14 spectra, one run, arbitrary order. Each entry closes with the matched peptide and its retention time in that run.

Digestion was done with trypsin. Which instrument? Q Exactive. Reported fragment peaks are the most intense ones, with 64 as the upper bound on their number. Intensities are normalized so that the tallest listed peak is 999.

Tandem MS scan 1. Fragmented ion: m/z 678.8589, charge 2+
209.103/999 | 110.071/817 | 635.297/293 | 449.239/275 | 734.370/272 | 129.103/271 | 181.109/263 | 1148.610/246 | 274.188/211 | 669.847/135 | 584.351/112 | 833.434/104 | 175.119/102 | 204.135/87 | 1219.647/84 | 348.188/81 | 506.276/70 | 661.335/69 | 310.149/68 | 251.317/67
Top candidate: HATTIVVGETGSGK (0.99)
Matched peaks: y(2) +GK (204.135); y(4) +GS (348.188); y(5) +T (449.239); y(7) +GE (635.297); y(8) +V (734.370); y(9) +V (833.434); y(12) +TTI (1148.610); y(13) +A (1219.647); b(2) +HA (209.103); b(3) +T (310.149); y(1)-H2O (129.103); b(5)-H2O (506.276); a(2) (181.109); prec-H2O^2 (669.847); imm H (110.071)
tR = 37.6 min

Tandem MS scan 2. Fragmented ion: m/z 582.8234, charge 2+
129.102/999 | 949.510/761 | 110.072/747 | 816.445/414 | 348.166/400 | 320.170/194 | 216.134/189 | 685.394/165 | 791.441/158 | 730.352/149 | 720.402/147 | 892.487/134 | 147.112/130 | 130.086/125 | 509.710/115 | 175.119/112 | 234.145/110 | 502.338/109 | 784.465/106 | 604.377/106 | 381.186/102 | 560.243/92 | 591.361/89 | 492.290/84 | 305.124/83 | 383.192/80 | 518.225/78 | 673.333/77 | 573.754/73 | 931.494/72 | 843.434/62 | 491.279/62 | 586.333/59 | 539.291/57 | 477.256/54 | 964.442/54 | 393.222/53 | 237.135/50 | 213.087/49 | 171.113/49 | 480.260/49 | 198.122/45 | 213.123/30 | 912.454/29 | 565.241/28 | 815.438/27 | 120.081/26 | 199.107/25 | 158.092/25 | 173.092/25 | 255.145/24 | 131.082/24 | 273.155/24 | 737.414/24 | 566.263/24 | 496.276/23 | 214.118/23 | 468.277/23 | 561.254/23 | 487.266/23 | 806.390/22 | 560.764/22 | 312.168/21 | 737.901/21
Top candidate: SKGTAEVVFAR (0.99)
Matched peaks: y(1) +R (175.119); y(3) +FA (393.222); y(4) +V (492.290); y(5) +V (591.361); y(6) +E (720.402); y(7) +A (791.441); y(8) +T (892.487); y(9) +G (949.510); b(2) +SK (216.134); b(3) +G (273.155); y(1)-NH3 (158.092); y(9)-H2O (931.494); b(2)-H2O (198.122); b(2)-NH3 (199.107); b(3)-H2O (255.145); b(5)-H2O^2 (214.118); imm F (120.081)
tR = 46.8 min

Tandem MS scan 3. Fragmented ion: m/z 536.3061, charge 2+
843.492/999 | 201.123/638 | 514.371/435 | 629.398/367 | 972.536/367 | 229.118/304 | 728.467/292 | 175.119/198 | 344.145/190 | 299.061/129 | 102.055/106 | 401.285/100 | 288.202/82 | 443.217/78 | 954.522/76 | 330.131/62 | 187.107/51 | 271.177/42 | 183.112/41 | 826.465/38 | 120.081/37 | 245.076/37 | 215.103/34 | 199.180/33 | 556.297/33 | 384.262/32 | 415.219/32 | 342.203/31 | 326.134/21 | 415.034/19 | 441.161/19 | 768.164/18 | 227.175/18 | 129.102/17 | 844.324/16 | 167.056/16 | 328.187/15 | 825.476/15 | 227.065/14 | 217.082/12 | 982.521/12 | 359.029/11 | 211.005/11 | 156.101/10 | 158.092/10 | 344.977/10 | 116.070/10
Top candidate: VEDVDLLIR (0.99)
Matched peaks: y(1) +R (175.119); y(2) +I (288.202); y(3) +L (401.285); y(4) +L (514.371); y(5) +D (629.398); y(6) +V (728.467); y(7) +D (843.492); y(8) +E (972.536); b(2) +VE (229.118); b(3) +D (344.145); b(4) +V (443.217); y(1)-NH3 (158.092); y(2)-NH3 (271.177); y(3)-NH3 (384.262); y(7)-H2O (825.476); y(7)-NH3 (826.465); y(8)-H2O (954.522); b(3)-H2O (326.134); a(2) (201.123); a(4) (415.219); DV-CO internal (187.107); LL-CO internal (199.180); DV internal (215.103); ED-CO internal (217.082); ED-H2O internal (227.065); LL internal (227.175); ED internal (245.076); VDL internal (328.187); DVD internal (330.131); DLL internal (342.203); imm E (102.055)
tR = 111.5 min

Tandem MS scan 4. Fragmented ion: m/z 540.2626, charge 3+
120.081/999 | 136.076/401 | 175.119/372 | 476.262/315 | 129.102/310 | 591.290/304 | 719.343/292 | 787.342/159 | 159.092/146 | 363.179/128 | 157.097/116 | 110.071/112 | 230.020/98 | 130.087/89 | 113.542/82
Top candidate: KSYC[Carbamidomethyl]TFLQDLGMR (0.99)
Matched peaks: y(1) +R (175.119); y(3) +GM (363.179); y(4) +L (476.262); y(5) +D (591.290); y(6) +Q (719.343); b(6) (787.342); imm F (120.081); imm Y (136.076)
tR = 143.2 min

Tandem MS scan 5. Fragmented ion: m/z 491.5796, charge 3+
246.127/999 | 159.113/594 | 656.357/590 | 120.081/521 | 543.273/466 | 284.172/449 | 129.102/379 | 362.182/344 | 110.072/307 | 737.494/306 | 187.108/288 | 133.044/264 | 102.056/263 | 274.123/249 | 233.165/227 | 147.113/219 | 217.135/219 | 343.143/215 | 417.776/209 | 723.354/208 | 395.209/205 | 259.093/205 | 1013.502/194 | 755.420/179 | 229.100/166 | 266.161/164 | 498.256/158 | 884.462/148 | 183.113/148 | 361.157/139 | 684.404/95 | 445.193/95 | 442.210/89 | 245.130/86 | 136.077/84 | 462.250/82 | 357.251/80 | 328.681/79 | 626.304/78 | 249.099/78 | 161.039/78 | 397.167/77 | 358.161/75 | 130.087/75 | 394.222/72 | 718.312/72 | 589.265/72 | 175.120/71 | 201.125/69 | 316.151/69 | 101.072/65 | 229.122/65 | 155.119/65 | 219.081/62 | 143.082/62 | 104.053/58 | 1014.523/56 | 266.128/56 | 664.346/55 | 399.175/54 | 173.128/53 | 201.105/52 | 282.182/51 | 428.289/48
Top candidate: C[Carbamidomethyl]LSVEEVLMQHK (0.99)
Matched peaks: y(1) +K (147.113); y(2) +H (284.172); y(4) +MQ (543.273); y(5) +L (656.357); y(5)^2 (328.681); y(6) +V (755.420); y(7) +E (884.462); y(8) +E (1013.502); b(2) +C[Carbamidomethyl]L (274.123); b(3) +S (361.157); b(5) +VE (589.265); b(6) +E (718.312); y(1)-H2O (129.102); y(1)-NH3 (130.087); y(2)-H2O (266.161); y(3)-H2O (394.222); y(3)-NH3 (395.209); y(8)-H2O^2 (498.256); b(3)-H2O (343.143); b(4)-H2O (442.210); a(1) (133.044); a(2) (246.127); SV-CO internal (159.113); LS-CO internal (173.128); LS-H2O internal (183.113); SV internal (187.108); LS internal (201.125); LM-CO internal (217.135); LM internal (245.130); EE internal (259.093); QH internal (266.128); SVE internal (316.151); VEE internal (358.161); MQH internal (397.167); SVEE internal (445.193); imm Q (101.072); imm E (102.056); imm M (104.053); imm H (110.072)
tR = 117.9 min

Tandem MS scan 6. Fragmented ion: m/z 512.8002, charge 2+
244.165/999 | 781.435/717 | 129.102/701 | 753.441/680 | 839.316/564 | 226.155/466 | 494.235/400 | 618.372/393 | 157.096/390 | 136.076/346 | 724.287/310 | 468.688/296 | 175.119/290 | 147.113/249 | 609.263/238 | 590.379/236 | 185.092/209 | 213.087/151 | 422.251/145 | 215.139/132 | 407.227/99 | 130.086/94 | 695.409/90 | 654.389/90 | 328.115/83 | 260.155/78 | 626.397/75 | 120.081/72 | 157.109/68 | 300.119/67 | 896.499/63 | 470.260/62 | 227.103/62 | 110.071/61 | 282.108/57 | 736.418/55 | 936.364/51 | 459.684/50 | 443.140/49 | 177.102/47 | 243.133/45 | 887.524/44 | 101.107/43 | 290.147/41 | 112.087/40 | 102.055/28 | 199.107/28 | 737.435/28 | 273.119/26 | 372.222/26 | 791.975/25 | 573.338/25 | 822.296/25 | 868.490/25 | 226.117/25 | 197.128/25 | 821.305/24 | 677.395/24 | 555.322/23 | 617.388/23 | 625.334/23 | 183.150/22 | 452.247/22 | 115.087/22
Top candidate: RPPAPVYPK (0.99)
Matched peaks: y(1) +K (147.113); y(2) +P (244.165); y(3) +Y (407.227); y(8) (868.490); b(4) (422.251); b(5)^2 +P (260.155); b(6) +V (618.372); b(7) +Y (781.435); y(1)-H2O (129.102); y(1)-NH3 (130.086); y(2)-H2O (226.155); a(6) (590.379); a(7) (753.441); PPAPVY internal (625.334); imm K (101.107); imm R-NH3 (112.087); imm Y (136.076)
tR = 37.2 min

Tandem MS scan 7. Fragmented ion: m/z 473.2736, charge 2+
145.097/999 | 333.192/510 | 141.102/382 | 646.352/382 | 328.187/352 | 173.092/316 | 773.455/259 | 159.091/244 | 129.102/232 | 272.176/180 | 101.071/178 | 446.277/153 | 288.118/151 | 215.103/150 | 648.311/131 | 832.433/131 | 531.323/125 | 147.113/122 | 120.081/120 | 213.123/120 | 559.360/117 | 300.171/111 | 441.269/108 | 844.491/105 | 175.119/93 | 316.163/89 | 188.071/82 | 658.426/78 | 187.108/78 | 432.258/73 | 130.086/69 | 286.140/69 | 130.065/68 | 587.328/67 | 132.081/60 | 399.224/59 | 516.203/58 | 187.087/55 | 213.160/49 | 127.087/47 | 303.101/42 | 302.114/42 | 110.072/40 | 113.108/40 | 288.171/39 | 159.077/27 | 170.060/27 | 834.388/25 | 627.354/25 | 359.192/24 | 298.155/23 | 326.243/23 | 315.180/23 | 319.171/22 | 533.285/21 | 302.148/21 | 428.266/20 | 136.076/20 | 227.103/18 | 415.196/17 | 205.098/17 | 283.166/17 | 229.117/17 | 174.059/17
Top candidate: TADVLLWK (0.99)
Matched peaks: y(1) +K (147.113); y(2) +W (333.192); y(3) +L (446.277); y(4) +L (559.360); y(5) +V (658.426); y(6) +D (773.455); y(7) +A (844.491); b(2) +TA (173.092); b(3) +D (288.118); y(1)-H2O (129.102); y(1)-NH3 (130.086); y(2)-H2O (315.180); y(2)-NH3 (316.163); y(3)-H2O (428.266); a(2) (145.097); DV-CO internal (187.108); VL internal (213.160); DV internal (215.103); LW-CO internal (272.176); ADV internal (286.140); LW internal (300.171); VLL internal (326.243); DVL internal (328.187); ADVL internal (399.224); DVLL internal (441.269); imm W (159.091)
tR = 110.2 min

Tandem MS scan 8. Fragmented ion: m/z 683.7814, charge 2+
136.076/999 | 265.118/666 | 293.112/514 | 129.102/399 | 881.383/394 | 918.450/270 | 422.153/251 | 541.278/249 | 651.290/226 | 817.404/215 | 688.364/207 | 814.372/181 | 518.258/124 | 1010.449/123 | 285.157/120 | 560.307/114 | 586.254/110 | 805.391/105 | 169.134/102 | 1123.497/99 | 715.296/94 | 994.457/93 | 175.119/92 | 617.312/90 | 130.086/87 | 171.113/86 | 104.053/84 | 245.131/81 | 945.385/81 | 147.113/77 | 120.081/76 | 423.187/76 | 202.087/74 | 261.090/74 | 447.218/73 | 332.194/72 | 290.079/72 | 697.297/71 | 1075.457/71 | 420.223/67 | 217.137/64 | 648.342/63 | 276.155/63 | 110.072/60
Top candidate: YEEMVEYM[Oxidation]EK (0.99)
Matched peaks: y(1) +K (147.113); y(2) +E (276.155); y(3) +M[Oxidation] (423.187); y(4) +Y (586.254); y(5) +E (715.296); y(6) +V (814.372); b(2) +YE (293.112); b(3) +E (422.153); y(1)-H2O (129.102); y(1)-NH3 (130.086); y(8)-CH4SO (1010.449); a(2) (265.118); EM internal (261.090); imm M (104.053); imm Y (136.076)
Probable second peptide in the scan: LGNYTEAVADANK (2+), giving b(2) (171.113); b(3) (285.157); y(3) (332.194); y(4) (447.218); y(5) (518.258); y(7) (688.364); y(8) (817.404); y(9) (918.450)
tR = 65.3 min

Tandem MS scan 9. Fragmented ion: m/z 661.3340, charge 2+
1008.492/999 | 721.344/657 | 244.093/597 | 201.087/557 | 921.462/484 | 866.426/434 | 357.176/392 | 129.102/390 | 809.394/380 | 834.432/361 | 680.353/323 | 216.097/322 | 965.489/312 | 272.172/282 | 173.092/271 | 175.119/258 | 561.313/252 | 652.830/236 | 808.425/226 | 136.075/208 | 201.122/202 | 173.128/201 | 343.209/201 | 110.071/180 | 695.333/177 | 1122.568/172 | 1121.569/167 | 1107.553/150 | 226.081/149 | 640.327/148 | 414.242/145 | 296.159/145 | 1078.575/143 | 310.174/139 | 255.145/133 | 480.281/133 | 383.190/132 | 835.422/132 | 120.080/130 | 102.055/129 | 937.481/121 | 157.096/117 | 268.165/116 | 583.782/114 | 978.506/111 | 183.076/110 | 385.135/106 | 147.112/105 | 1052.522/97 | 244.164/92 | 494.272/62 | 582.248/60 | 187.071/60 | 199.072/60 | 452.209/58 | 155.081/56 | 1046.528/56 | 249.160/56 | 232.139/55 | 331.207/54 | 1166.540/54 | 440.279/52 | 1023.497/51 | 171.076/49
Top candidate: EAISSIC[Carbamidomethyl]FAAPR (0.99)
Matched peaks: y(1) +R (175.119); y(2) +P (272.172); y(3) +A (343.209); y(4) +A (414.242); y(5) +F (561.313); y(6) +C[Carbamidomethyl] (721.344); y(7) +I (834.432); y(8) +S (921.462); y(9) +S (1008.492); y(10) +I (1121.569); b(2) +EA (201.087); y(2)-NH3 (255.145); b(2)-H2O (183.076); b(3)-H2O (296.159); b(4)-H2O (383.190); a(1) (102.055); a(2) (173.092); IS-CO internal (173.128); IS internal (201.122); imm F (120.080); y(10) 13C (1122.568)
tR = 104.6 min

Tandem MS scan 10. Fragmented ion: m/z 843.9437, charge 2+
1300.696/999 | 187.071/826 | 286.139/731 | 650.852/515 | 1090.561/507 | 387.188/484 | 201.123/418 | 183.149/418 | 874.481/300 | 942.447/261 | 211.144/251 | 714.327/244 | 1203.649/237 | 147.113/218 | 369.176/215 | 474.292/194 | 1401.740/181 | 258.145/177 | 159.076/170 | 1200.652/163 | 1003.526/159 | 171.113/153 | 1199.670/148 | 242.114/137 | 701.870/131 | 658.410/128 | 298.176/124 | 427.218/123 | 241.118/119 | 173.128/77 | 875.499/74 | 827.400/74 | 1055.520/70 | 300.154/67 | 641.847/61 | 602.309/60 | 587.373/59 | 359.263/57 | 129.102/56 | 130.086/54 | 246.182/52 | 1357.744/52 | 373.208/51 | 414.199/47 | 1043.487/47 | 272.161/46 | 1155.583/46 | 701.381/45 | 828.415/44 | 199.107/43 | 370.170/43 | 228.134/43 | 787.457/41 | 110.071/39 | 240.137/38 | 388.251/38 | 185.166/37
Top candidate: DAVTPLSETEAVDLVK (0.99)
Matched peaks: y(1) +K (147.113); y(2) +V (246.182); y(3) +L (359.263); y(4) +D (474.292); y(8) (874.481); y(9) +E (1003.526); y(10) +S (1090.561); y(11) +L (1203.649); y(12) +P (1300.696); y(12)^2 (650.852); y(13) +T (1401.740); y(13)^2 (701.381); b(2) +DA (187.071); b(3) +V (286.139); b(4) +T (387.188); b(10) (1043.487); y(1)-H2O (129.102); y(1)-NH3 (130.086); y(12)-H2O^2 (641.847); b(4)-H2O (369.176); a(2) (159.076); a(3) (258.145); AV internal (171.113); VT-CO internal (173.128); PL-CO internal (183.149); TP internal (199.107); VT internal (201.123); PL internal (211.144); AVT internal (272.161); VTP internal (298.176); EAV internal (300.154); PLSE internal (427.218)
tR = 143.1 min

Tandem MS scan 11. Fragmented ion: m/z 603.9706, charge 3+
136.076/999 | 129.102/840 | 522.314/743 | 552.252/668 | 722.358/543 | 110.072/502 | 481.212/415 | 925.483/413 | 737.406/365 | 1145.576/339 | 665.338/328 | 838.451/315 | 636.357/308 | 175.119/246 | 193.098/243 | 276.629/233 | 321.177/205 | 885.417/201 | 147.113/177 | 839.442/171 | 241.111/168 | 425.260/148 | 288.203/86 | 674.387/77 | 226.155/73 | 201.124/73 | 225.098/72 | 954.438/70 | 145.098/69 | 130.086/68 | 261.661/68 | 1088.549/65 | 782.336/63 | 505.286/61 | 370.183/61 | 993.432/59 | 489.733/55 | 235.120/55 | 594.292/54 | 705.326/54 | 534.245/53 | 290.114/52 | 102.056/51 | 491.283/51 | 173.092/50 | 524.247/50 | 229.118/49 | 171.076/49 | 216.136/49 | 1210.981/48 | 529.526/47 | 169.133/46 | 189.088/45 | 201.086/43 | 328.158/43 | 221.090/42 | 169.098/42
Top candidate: HSQQAIGYSTTNPHIR (0.99)
Matched peaks: y(1) +R (175.119); y(2) +I (288.203); y(3) +H (425.260); y(4) +P (522.314); y(4)^2 (261.661); y(5) +N (636.357); y(6) +T (737.406); y(7) +T (838.451); y(8) +S (925.483); y(9) +Y (1088.549); y(10) +G (1145.576); b(2) +HS (225.098); b(4) +QQ (481.212); b(4)^2 (241.111); b(5) +A (552.252); b(5)^2 (276.629); b(6) +I (665.338); b(7) +G (722.358); b(8) +Y (885.417); y(4)-NH3 (505.286); b(5)-H2O (534.245); b(7)-NH3 (705.326); b(9)-H2O (954.438); ST-H2O internal (171.076); ST internal (189.088); GY-CO internal (193.098); GY internal (221.090); PH internal (235.120); QQA internal (328.158); imm H (110.072); imm Y (136.076)
tR = 46.6 min

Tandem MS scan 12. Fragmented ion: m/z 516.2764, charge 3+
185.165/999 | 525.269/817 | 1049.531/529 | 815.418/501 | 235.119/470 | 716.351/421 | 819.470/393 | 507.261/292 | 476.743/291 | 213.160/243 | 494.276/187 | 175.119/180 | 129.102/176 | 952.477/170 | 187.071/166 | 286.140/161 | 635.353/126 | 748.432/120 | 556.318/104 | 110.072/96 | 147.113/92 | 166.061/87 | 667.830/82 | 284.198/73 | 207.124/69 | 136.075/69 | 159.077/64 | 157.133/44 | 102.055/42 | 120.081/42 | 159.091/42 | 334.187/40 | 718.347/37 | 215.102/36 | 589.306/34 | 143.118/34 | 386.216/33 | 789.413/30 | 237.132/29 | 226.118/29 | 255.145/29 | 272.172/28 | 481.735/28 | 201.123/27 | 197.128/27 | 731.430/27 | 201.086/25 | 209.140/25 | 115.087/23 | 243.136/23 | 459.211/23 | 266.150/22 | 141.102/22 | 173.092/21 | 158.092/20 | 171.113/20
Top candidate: LVDAVPHVC[Carbamidomethyl]GLNPR (0.99)
Matched peaks: y(1) +R (175.119); y(2) +P (272.172); y(3) +N (386.216); y(5) +GL (556.318); y(6) +C[Carbamidomethyl] (716.351); y(7) +V (815.418); y(8) +H (952.477); y(8)^2 (476.743); y(9) +P (1049.531); y(9)^2 (525.269); y(12)^2 +DAV (667.830); b(2) +LV (213.160); y(1)-NH3 (158.092); y(2)-NH3 (255.145); a(2) (185.165); AV-CO internal (143.118); DA-CO internal (159.077); AV internal (171.113); DA internal (187.071); VP internal (197.128); PH-CO internal (207.124); HV-CO internal (209.140); VD internal (215.102); PH internal (235.119); HV internal (237.132); VDA internal (286.140); VPH internal (334.187); imm H (110.072)
tR = 92.1 min

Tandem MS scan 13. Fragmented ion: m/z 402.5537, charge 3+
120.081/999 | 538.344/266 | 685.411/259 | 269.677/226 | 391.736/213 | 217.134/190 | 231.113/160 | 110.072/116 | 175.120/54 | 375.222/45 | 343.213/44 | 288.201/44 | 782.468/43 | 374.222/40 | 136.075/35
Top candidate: EFFPFHLLR (0.99)
Matched peaks: y(1) +R (175.120); y(2) +L (288.201); y(4) +HL (538.344); y(4)^2 (269.677); y(5) +F (685.411); y(5)^2 (343.213); y(6) +P (782.468); y(6)^2 (391.736); imm H (110.072); imm F (120.081)
tR = 160.4 min

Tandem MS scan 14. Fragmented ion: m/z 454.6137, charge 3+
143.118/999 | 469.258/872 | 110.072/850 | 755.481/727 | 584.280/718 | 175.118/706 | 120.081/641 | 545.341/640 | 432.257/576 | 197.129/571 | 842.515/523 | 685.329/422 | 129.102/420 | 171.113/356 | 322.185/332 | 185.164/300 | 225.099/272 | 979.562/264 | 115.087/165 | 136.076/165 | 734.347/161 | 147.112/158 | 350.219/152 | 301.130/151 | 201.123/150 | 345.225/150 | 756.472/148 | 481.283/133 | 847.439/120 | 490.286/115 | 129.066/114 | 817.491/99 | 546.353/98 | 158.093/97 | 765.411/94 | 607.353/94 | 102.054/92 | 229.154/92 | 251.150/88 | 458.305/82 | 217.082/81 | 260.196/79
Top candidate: AVVLHSPILSGLR (0.99)
Matched peaks: y(1) +R (175.118); y(3) +GL (345.225); y(4) +S (432.257); y(5) +L (545.341); y(7) +PI (755.481); y(8) +S (842.515); y(9) +H (979.562); y(9)^2 (490.286); b(2) +AV (171.113); b(6) (607.353); b(8) +PI (817.491); y(1)-NH3 (158.093); y(9)-H2O^2 (481.283); a(2) (143.118); LS internal (201.123); HS internal (225.099); LH internal (251.150); VLH internal (350.219); imm H (110.072)
tR = 114.8 min